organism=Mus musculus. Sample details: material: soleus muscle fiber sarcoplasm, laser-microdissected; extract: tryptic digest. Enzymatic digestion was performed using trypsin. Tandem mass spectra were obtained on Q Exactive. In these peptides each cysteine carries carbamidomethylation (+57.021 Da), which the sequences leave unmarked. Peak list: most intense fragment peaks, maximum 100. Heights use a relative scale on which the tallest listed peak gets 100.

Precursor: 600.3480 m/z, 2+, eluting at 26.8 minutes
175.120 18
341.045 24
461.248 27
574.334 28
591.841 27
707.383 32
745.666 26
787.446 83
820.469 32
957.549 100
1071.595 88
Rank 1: KNGINVIASQR
Certainty: near certain, 99%
Calculated monoisotopic mass: 1198.6782 Da
Precursor error: +2.7 ppm
Share of listed intensity explained: 77%
Bond coverage: 6 of 10
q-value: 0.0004
Observed mass: 1198.681 Da
Order not shown by the fragments: G3-I4, N5-V6, A8-Q10
Fragment matches: y1 at 175.120, y4 at 461.248, y5 at 574.334, y7 at 787.446, y9 at 957.549, y10 at 1071.595, parent-NH3++ at 591.841